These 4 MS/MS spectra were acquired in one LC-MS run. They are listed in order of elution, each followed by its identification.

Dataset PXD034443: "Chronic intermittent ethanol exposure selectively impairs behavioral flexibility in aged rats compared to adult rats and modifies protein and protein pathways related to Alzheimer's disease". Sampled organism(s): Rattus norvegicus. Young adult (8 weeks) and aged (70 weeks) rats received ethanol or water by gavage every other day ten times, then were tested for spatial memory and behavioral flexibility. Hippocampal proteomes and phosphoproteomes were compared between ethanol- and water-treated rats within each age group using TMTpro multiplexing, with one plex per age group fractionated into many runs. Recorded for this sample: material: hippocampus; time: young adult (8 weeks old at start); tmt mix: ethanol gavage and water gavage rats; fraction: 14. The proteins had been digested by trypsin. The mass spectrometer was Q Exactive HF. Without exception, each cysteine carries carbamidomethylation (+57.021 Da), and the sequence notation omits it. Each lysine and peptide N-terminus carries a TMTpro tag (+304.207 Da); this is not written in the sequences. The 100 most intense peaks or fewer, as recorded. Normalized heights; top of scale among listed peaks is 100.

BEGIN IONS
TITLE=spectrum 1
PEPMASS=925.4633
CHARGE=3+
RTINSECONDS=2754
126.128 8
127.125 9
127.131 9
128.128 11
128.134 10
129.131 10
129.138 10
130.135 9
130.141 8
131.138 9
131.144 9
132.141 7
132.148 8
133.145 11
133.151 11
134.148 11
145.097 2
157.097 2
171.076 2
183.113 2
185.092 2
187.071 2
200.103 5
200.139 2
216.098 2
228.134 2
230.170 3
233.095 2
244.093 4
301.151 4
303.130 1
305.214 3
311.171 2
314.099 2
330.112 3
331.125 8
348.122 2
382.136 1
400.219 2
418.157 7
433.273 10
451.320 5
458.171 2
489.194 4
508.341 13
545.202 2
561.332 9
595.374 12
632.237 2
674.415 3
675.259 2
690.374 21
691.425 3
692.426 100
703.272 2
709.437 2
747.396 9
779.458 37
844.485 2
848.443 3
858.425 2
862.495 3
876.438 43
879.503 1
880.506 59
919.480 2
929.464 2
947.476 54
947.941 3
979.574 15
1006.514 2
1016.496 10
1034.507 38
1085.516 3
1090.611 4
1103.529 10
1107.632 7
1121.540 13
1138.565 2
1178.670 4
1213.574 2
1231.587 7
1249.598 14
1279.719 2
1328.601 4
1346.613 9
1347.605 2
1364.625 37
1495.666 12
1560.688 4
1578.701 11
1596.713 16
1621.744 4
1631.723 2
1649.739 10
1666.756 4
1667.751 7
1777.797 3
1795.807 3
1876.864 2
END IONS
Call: QQEGEASSQDMTAQVTSPSGK
Certainty: 99%
Close rivals: n/a
Theoretical neutral mass: 2773.3685 Da
Error: -0.2 ppm
Neutral mass: 2773.368 Da
Assigned peaks: 692.426 = y4, 880.506 = y6, 947.476 = b6, 876.438 = b5, 1034.507 = b7, 779.458 = y5, 1364.625 = b10, 690.374 = b3, 1596.713 = b12, 979.574 = y7, 1249.598 = b9, 1121.540 = b8, 508.341 = y2, 1495.666 = b11, 595.374 = y3, 133.145 = reporter ion, 128.128 = reporter ion, 134.148 = reporter ion, 133.151 = reporter ion, 1578.701 = b12-H2O, 1649.739 = b13-H2O, 1103.529 = b8-H2O, 129.131 = reporter ion, 128.134 = reporter ion, 1016.496 = b7-H2O, 433.273 = b1, 129.138 = reporter ion, 127.125 = reporter ion, 1346.613 = b10-H2O, 131.144 = reporter ion, 130.135 = reporter ion, 747.396 = b4, 561.332 = b2, 131.138 = reporter ion, 127.131 = reporter ion, 130.141 = reporter ion, 132.148 = reporter ion, 126.128 = reporter ion, 331.125 = internal-SQD, 1107.632 = y8, 132.141 = reporter ion, 418.157 = internal-SSQD, 1231.587 = b9-H2O, 1667.751 = b13, 451.320 = y1, 200.103 = internal-AQ, 1178.670 = y9, 1090.611 = y8-NH3, 301.151 = internal-TAQ, 244.093 = internal-QD, 862.495 = y6-H2O, 848.443 = a5, 1777.797 = b14-H2O, 1795.807 = b14, 305.214 = cleaved tag, 330.112 = internal-DMT-H2O, 674.415 = y4-H2O, 216.098 = internal-SQ, 919.480 = a6, 348.122 = internal-DMT, 228.134 = internal-QV, 929.464 = b6-H2O, 185.092 = internal-SP, 200.139 = internal-QV-CO, 157.097 = internal-SP-CO, 233.095 = internal-MT, 1347.605 = b10-H2O isotope, 1279.719 = y10, 400.219 = internal-TAQV, 187.071 = internal-EG, 1876.864 = b15-H2O, 1006.514 = a7, 858.425 = b5-H2O, 303.130 = internal-SSQ

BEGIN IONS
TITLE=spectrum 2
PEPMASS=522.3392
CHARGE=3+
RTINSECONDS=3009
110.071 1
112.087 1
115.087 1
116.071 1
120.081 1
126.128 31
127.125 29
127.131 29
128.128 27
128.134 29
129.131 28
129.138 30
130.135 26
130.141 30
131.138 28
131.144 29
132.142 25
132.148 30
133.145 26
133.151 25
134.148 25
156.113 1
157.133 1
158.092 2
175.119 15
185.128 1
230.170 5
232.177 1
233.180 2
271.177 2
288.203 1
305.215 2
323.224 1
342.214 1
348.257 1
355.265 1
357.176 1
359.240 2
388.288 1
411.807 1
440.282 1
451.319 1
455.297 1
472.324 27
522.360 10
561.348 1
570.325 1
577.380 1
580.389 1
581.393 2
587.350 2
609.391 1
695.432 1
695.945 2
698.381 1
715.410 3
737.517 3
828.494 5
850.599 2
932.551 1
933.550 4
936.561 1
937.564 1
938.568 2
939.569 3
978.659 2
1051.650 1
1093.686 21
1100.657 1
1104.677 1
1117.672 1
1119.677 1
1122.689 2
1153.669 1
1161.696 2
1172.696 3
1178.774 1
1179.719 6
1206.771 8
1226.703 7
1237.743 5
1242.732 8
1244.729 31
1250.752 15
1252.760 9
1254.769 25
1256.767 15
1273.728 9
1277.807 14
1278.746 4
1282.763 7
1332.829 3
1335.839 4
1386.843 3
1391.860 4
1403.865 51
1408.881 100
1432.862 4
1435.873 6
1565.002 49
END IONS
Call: KIQDLAIR
Certainty: 99%
Close rivals: n/a
Theoretical neutral mass: 1563.9958 Da
Error: +0.0 ppm
Protein match: Unconventional myosin-XVIIIa (Myo18a, D3ZFD0)
Neutral mass: 1563.996 Da
Assigned peaks: 1565.002 = prec, 126.128 = reporter ion, 132.148 = reporter ion, 130.141 = reporter ion, 129.138 = reporter ion, 127.125 = reporter ion, 127.131 = reporter ion, 128.134 = reporter ion, 131.144 = reporter ion, 131.138 = reporter ion, 129.131 = reporter ion, 128.128 = reporter ion, 472.324 = y4, 130.135 = reporter ion, 133.145 = reporter ion, 132.142 = reporter ion, 134.148 = reporter ion, 133.151 = reporter ion, 1093.686 = b4, 175.119 = y1, 1277.807 = b6, 1206.771 = b5, 828.494 = y7, 715.410 = y6, 737.517 = b1, 850.599 = b2, 271.177 = y2-NH3, 587.350 = y5, 305.215 = cleaved tag, 158.092 = y1-NH3, 359.240 = y3, 978.659 = b3, 695.945 = b7^2+, 342.214 = y3-NH3, 112.087 = imm R-NH3, 698.381 = y6-NH3, 1178.774 = a5, 288.203 = y2, 570.325 = y5-NH3, 357.176 = internal-IQD, 455.297 = y4-NH3

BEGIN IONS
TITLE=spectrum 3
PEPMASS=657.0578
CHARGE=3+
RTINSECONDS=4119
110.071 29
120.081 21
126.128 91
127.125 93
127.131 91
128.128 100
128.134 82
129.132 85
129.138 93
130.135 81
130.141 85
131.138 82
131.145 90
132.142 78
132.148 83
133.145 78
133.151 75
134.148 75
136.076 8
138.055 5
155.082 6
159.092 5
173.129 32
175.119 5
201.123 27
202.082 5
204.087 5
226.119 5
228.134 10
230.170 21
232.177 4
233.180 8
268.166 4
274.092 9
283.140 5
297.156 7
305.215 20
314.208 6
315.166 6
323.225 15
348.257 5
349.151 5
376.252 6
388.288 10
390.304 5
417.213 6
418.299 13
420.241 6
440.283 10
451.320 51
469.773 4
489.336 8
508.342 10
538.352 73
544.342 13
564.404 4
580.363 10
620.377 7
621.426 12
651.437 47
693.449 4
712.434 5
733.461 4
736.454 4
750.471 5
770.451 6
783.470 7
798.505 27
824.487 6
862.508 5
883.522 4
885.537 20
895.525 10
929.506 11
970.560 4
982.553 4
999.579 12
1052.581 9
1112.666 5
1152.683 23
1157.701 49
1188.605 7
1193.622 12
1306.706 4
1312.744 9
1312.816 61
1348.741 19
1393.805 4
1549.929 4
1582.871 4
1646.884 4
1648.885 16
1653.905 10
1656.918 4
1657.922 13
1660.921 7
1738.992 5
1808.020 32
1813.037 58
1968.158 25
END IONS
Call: DKFSFDLGK
Certainty: 90%
Close rivals: n/a
Theoretical neutral mass: 1968.1502 Da
Error: +0.7 ppm
Protein match: Peptidyl-prolyl cis-trans isomerase FKBP4 (Fkbp4, Q9QVC8)
Neutral mass: 1968.152 Da
Assigned peaks: 128.128 = reporter ion, 127.125 = reporter ion, 129.138 = reporter ion, 127.131 = reporter ion, 126.128 = reporter ion, 131.145 = reporter ion, 129.132 = reporter ion, 130.141 = reporter ion, 132.148 = reporter ion, 131.138 = reporter ion, 128.134 = reporter ion, 130.135 = reporter ion, 133.145 = reporter ion, 132.142 = reporter ion, 134.148 = reporter ion, 133.151 = reporter ion, 451.320 = y1, 120.081 = imm F, 305.215 = cleaved tag, 1348.741 = b6, 621.426 = y3, 508.342 = y2, 420.241 = b1, 736.454 = y4, 883.522 = y5, 970.560 = y6, 1549.929 = y8

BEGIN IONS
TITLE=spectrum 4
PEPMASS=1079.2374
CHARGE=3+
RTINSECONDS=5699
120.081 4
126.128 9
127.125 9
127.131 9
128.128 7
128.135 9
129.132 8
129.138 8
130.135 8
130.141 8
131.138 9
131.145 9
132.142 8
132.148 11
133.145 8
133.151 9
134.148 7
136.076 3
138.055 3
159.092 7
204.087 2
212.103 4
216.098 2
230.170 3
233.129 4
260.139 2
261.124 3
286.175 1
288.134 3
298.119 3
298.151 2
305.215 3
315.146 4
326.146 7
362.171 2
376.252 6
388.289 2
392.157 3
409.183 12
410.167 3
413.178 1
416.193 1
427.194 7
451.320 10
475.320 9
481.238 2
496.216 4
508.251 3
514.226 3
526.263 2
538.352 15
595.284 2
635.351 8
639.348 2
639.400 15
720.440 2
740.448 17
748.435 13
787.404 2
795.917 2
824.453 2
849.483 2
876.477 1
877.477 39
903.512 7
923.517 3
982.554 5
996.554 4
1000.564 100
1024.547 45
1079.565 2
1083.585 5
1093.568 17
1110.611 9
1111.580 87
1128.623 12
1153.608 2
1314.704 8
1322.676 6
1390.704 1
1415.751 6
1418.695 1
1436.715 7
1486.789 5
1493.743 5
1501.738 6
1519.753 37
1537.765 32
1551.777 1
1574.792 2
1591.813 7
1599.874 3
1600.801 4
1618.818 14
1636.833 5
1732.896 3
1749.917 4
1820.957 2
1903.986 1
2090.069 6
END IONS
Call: AVCLEFSPNNTVLATWQPYTTSK
Certainty: 99%
Close rivals: n/a
Theoretical neutral mass: 3234.6880 Da
Error: +0.7 ppm
Protein match: Eukaryotic translation initiation factor 2A (Eif2a, A0A8I6GH40)
Neutral mass: 3234.690 Da
Assigned peaks: 1000.564 = y6, 1111.580 = b7, 1024.547 = b6, 877.477 = b5, 1519.753 = b11-H2O, 1537.765 = b11, 740.448 = y4, 1093.568 = b7-H2O, 538.352 = y2, 639.400 = y3, 1618.818 = b12-H2O, 748.435 = b4, 1128.623 = y7, 132.148 = reporter ion, 451.320 = y1, 131.138 = reporter ion, 127.131 = reporter ion, 126.128 = reporter ion, 1110.611 = y7-H2O, 128.135 = reporter ion, 131.145 = reporter ion, 127.125 = reporter ion, 475.320 = b2, 133.151 = reporter ion, 130.135 = reporter ion, 130.141 = reporter ion, 635.351 = b3, 129.138 = reporter ion, 132.142 = reporter ion, 133.145 = reporter ion, 129.132 = reporter ion, 1314.704 = y8, 128.128 = reporter ion, 134.148 = reporter ion, 427.194 = internal-PNNT, 903.512 = y5, 159.092 = imm W, 1436.715 = b10, 326.146 = internal-PNN, 1415.751 = y9, 1322.676 = b9, 2090.069 = b16-H2O, 376.252 = b1, 982.554 = y6-H2O, 1636.833 = b12, 1083.585 = a7, 1486.789 = y10, 212.103 = internal-PN, 1749.917 = b13, 996.554 = a6, 233.129 = internal-PY-CO, 315.146 = internal-WQ, 120.081 = imm F, 1599.874 = y11, 288.134 = internal-TW, 136.076 = imm Y, 1732.896 = b13-NH3, 305.215 = cleaved tag, 261.124 = internal-PY, 260.139 = internal-TW-CO, 849.483 = a5, 526.263 = internal-PNNTV, 639.348 = internal-PNNTVL, 216.098 = internal-NT, 720.440 = a4, 1820.957 = b14, 362.171 = internal-PYT, 416.193 = internal-TWQ, 1903.986 = b15-H2O, 286.175 = internal-LAT, 413.178 = internal-SPNN, 1418.695 = b10-H2O